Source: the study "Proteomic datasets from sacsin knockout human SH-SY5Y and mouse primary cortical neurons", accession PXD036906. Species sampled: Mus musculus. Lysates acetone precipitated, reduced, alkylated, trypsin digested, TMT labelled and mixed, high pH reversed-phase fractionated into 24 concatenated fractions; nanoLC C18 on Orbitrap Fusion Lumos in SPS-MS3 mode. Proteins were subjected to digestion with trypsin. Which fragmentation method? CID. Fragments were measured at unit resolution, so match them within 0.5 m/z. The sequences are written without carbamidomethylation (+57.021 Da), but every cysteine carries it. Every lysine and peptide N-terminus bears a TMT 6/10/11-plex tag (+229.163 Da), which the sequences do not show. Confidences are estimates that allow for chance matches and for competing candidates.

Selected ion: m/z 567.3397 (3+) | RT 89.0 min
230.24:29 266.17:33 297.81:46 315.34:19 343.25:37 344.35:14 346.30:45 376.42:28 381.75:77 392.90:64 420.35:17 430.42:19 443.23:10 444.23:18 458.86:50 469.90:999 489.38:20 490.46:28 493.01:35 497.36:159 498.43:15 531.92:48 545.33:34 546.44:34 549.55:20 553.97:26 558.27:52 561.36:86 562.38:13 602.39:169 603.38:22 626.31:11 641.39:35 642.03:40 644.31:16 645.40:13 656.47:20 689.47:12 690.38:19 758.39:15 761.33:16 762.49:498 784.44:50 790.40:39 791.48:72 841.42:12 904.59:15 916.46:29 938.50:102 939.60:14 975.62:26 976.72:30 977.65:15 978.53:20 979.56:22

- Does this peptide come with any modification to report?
  Modifications to report: none.

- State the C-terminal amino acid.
  Arginine, i.e. R.

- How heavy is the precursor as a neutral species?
  (m/z − 1.00728) × 3 = 1698.997 Da.

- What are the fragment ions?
  469.90: y9^2+
762.49: b6
602.39: y12^2+
497.36: b3
938.50: y9
561.36: precursor-18^3+
392.90: y7^2+
458.86: b8^2+
784.44: y7
916.46: b8
553.97: y11^2+
656.47: b12^2+
498.43: b3 M+1
939.60: y9 M+1

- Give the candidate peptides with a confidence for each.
  PAVPPAPGPGQLTLR
Confidence: 99%
Lower-ranked matches: none found

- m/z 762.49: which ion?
  m/z 762.49 = b6; the first 6 residues (PAVPPA), charge 1+.

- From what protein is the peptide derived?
  Synaptic vesicle membrane protein VAT-1 homolog (Vat1, Q62465), residues 81 to 95.